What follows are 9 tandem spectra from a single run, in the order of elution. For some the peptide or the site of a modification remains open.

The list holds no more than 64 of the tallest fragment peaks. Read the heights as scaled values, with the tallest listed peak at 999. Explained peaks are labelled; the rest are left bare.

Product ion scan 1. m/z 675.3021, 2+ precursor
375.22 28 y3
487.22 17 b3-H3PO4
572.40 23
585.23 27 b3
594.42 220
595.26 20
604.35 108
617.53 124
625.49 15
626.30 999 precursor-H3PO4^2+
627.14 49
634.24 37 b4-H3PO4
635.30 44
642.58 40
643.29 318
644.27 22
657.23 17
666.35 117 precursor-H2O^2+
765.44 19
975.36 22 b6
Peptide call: [TMT6plex]-STS[Phospho]M[Oxidation]QDTVR (0.40); else [TMT6plex]-S[Phospho]TSM[Oxidation]QDTVR (0.35); else [TMT6plex]-ST[Phospho]SM[Oxidation]QDTVR (0.15)
The site of the modification is ambiguous.
Species: Mus musculus

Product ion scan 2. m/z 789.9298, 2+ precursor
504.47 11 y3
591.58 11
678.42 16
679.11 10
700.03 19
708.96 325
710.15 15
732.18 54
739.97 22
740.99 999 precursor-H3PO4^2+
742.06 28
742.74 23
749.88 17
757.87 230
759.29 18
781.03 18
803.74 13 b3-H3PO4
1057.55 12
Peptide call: [TMT6plex]-K[TMT6plex]M[Oxidation]S[Phospho]SSGAK[TMT6plex] (0.85)
Calculated mass: 1577.8457 Da
Precursor error: -0.4 ppm
Bonds covered: 1 of 7
Species: Mus musculus
Residues the ladder does not order: K1-S5, G6-K8

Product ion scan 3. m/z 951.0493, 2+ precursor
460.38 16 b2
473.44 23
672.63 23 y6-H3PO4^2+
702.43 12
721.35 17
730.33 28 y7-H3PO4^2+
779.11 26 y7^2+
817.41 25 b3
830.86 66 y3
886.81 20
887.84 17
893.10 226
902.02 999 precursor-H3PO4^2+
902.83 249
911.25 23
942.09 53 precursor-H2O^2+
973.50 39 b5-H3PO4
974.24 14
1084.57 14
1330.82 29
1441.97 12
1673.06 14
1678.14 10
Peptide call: [TMT6plex]-DDK[TMT6plex]SS[Phospho]PK[TMT6plex]K[TMT6plex] (0.80); else [TMT6plex]-DDK[TMT6plex]S[Phospho]SPK[TMT6plex]K[TMT6plex] (0.15)
The site of the modification is ambiguous.
Species: Mus musculus

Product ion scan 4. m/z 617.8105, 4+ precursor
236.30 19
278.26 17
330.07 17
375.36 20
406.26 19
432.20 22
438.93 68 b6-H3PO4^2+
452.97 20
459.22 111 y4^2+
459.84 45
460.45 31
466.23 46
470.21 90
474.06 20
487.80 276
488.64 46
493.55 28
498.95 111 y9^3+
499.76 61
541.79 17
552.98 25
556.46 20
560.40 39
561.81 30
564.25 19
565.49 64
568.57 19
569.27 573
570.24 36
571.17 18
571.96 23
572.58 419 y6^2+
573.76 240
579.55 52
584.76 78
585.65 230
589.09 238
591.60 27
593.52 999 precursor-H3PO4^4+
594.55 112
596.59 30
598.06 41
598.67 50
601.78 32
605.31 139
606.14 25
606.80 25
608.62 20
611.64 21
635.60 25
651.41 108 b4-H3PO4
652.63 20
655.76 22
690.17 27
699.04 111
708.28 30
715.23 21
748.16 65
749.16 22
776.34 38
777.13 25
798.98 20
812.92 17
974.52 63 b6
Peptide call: [TMT6plex]-QSHS[Phospho]PQPSS[Phospho]PEPSK[TMT6plex]K[TMT6plex] (0.75); else [TMT6plex]-QS[Phospho]HSPQPSS[Phospho]PEPSK[TMT6plex]K[TMT6plex] (0.20)
The site of the modification is ambiguous.
Species: Mus musculus

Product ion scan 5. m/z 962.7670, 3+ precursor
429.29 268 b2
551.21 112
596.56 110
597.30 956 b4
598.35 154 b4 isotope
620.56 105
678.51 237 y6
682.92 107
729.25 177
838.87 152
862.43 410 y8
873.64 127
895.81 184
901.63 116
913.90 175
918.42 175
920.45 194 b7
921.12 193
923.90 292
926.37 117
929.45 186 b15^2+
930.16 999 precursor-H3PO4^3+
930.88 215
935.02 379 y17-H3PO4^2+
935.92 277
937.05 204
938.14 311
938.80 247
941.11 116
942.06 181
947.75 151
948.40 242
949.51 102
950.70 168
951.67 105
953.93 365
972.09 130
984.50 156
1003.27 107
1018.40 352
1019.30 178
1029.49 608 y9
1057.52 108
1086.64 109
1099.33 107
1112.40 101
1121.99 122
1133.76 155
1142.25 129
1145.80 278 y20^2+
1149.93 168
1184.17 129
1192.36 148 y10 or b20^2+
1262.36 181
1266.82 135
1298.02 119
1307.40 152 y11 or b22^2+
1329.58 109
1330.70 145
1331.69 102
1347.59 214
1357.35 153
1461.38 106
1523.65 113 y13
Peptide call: [TMT6plex]-AQPAPPELNSESEDYS[Phospho]PSSSETVR (0.65); else [TMT6plex]-AQPAPPELNSES[Phospho]EDYSPSSSETVR (0.10); else [TMT6plex]-AQPAPPELNS[Phospho]ESEDYSPSSSETVR (0.05)
The site of the modification is ambiguous.
Species: Mus musculus

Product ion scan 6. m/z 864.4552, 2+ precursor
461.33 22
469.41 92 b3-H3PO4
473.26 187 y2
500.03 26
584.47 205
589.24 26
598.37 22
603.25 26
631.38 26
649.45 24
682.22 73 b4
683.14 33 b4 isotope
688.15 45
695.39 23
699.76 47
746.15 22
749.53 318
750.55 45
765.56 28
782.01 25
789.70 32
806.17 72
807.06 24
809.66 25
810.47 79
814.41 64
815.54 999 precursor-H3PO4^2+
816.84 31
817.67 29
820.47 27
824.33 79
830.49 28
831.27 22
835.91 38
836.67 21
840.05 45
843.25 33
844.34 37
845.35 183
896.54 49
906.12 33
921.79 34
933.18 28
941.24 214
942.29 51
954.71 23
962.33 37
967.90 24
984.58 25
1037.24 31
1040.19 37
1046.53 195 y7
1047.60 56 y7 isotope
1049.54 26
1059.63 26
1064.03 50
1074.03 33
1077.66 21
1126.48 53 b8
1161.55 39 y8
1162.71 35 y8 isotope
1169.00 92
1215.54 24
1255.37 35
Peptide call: [TMT6plex]-IGS[Phospho]DPLAYEPK[TMT6plex] (0.90)
Calculated mass: 1726.8948 Da
Precursor error: +0.6 ppm
Bonds covered: 4 of 10
Species: Mus musculus
Residues the ladder does not order: I1-S3, P5-Y8, P10-K11

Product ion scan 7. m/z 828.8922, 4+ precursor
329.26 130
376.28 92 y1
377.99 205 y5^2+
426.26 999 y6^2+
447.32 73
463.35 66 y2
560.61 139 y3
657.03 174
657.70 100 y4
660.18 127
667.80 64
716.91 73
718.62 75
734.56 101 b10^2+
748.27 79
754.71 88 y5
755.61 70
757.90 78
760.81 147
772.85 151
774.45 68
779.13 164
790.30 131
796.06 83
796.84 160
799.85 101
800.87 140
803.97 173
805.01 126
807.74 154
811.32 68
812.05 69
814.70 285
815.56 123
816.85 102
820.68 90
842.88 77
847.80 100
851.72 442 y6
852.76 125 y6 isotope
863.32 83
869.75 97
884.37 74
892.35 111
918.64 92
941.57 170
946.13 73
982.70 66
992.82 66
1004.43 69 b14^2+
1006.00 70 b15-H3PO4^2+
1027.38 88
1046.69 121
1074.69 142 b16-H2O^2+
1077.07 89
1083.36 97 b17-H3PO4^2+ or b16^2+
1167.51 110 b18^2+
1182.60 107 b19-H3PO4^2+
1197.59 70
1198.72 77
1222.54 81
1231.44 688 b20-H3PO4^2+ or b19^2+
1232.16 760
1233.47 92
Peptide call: [TMT6plex]-FPVREDLS[Phospho]DVT[Phospho]DEDTGPAQPPPPSK[TMT6plex] (0.60); else [TMT6plex]-FPVREDLS[Phospho]DVTDEDT[Phospho]GPAQPPPPSK[TMT6plex] (0.20); else [TMT6plex]-FPVREDLSDVT[Phospho]DEDT[Phospho]GPAQPPPPSK[TMT6plex] (0.10)
The site of the modification is ambiguous.
Species: Mus musculus

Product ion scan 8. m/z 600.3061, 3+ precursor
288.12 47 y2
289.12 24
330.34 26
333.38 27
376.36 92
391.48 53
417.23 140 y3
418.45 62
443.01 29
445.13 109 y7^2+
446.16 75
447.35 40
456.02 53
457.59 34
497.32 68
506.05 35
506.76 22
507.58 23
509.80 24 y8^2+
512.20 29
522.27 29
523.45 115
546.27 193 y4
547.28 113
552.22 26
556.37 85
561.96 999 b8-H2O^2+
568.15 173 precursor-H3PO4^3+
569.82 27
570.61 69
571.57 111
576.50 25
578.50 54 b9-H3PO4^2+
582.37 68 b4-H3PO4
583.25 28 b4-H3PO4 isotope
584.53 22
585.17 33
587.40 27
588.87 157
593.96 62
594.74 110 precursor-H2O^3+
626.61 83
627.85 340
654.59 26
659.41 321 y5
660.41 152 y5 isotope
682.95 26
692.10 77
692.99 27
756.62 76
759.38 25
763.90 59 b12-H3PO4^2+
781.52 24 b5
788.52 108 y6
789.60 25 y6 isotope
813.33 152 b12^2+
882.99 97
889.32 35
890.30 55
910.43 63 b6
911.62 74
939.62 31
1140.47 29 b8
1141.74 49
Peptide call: [TMT6plex]-GLS[Phospho]LTETELEELR (0.85); else [TMT6plex]-GLSLT[Phospho]ETELEELR (0.15)
The site of the modification is ambiguous.
Calculated mass: 1797.8964 Da
Precursor error: +0.0 ppm
Bonds covered: 8 of 12
Species: Mus musculus
Residues the ladder does not order: G1-T5

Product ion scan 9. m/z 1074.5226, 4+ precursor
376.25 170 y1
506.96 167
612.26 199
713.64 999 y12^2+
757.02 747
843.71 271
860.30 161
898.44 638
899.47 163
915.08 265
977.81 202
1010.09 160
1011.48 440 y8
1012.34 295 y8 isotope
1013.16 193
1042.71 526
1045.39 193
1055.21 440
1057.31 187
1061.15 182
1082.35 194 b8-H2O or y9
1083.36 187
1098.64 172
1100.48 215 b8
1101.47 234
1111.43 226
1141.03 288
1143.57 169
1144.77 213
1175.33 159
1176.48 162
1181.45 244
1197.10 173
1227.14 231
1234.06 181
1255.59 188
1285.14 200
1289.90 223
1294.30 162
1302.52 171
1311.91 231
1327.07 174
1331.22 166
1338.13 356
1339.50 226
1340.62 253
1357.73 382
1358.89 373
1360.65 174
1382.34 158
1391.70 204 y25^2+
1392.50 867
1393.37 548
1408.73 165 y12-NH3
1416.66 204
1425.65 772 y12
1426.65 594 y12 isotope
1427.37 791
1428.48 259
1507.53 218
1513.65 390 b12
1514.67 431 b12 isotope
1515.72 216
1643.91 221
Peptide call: [TMT6plex]-TS[Phospho]PSSFPSPSTQPPGPSWTATFDTVPMDAPTGPPVSK[TMT6plex] (0.50); else [TMT6plex]-TSPS[Phospho]SFPSPSTQPPGPSWTATFDTVPMDAPTGPPVSK[TMT6plex] (0.15); else [TMT6plex]-TSPSS[Phospho]FPSPSTQPPGPSWTATFDTVPMDAPTGPPVSK[TMT6plex] (0.10); else [TMT6plex]-TSPSSFPS[Phospho]PSTQPPGPSWTATFDTVPMDAPTGPPVSK[TMT6plex] (0.10)
The site of the modification is ambiguous.

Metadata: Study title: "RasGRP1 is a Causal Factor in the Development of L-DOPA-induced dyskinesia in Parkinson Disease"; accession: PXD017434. This one is from Mus musculus. Conditions of this sample: material: striatum; treatment: L-DOPA; extract: phosphopeptide enrichment (Fe-NTA). Proteins were proteolysed with trypsin. Instrument: Orbitrap Fusion, CID. Fragment m/z values are accurate only to about 0.5.